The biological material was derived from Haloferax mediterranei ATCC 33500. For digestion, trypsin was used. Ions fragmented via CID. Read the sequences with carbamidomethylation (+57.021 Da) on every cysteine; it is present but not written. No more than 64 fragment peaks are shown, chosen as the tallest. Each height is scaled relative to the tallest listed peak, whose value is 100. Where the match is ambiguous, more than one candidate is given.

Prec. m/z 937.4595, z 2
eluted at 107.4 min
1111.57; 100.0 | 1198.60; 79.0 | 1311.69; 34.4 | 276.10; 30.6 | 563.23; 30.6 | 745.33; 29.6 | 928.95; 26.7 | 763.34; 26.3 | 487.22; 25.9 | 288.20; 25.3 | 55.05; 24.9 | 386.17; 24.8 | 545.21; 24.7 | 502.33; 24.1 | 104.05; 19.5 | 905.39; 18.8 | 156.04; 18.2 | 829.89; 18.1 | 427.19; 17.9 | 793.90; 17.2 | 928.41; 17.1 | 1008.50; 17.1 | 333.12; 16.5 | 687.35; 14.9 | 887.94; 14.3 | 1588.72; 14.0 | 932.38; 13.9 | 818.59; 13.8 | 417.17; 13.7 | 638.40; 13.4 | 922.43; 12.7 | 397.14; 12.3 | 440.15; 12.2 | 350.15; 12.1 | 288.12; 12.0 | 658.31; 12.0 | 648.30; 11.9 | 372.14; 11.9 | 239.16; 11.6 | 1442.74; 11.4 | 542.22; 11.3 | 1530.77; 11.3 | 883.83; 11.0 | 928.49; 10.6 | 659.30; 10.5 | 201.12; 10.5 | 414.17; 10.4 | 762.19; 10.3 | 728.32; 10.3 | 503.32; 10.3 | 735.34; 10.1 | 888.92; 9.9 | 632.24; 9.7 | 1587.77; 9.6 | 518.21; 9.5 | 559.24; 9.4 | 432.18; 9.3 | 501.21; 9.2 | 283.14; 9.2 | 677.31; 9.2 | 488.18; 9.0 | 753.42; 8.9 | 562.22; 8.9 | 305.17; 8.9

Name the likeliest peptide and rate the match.
VGMGSMLSPFDSYLTLR, probability 99%

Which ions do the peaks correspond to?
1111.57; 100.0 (y9) | 1198.60; 79.0 (y10) | 1311.69; 34.4 (y11) | 276.10; 30.6 (?) | 563.23; 30.6 (b6) | 745.33; 29.6 (b8-H2O) | 928.95; 26.7 (precursor-NH3++) | 763.34; 26.3 (b8) | 487.22; 25.9 (?) | 288.20; 25.3 (y2) | 55.05; 24.9 (?) | 386.17; 24.8 (?) | 545.21; 24.7 (b6-H2O) | 502.33; 24.1 (y4) | 104.05; 19.5 (immonium M) | 905.39; 18.8 (?) | 156.04; 18.2 (?) | 829.89; 18.1 (?) | 427.19; 17.9 (?) | 793.90; 17.2 (y14++) | 928.41; 17.1 (?) | 1008.50; 17.1 (?) | 333.12; 16.5 (int. GMGS) | 687.35; 14.9 (?) | 887.94; 14.3 (y16++) | 1588.72; 14.0 (?) | 932.38; 13.9 (?) | 818.59; 13.8 (?) | 417.17; 13.7 (?) | 638.40; 13.4 (?) | 922.43; 12.7 (?) | 397.14; 12.3 (?) | 440.15; 12.2 (?) | 350.15; 12.1 (?) | 288.12; 12.0 (?) | 658.31; 12.0 (b7-H2O) | 648.30; 11.9 (?) | 372.14; 11.9 (?) | 239.16; 11.6 (?) | 1442.74; 11.4 (y12) | 542.22; 11.3 (?) | 1530.77; 11.3 (?) | 883.83; 11.0 (?) | 928.49; 10.6 (?) | 659.30; 10.5 (?) | 201.12; 10.5 (int. LS) | 414.17; 10.4 (?) | 762.19; 10.3 (?) | 728.32; 10.3 (?) | 503.32; 10.3 (?) | 735.34; 10.1 (?) | 888.92; 9.9 (?) | 632.24; 9.7 (?) | 1587.77; 9.6 (?) | 518.21; 9.5 (?) | 559.24; 9.4 (?) | 432.18; 9.3 (b5) | 501.21; 9.2 (?) | 283.14; 9.2 (?) | 677.31; 9.2 (?) | 488.18; 9.0 (?) | 753.42; 8.9 (?) | 562.22; 8.9 (?) | 305.17; 8.9 (?)

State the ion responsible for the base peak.
Ion y9 is the peak at m/z 1111.57: the last 9 residues (PFDSYLTLR), charge 1+.

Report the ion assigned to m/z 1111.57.
It is y9 at m/z 1111.57: the last 9 residues (PFDSYLTLR), charge 1+.

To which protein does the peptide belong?
Cystathionine gamma-synthase (metB2, I3R8P3), residues 245 to 261.

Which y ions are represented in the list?
y2, y4, y9, y10, y11, y12, y14 and y16.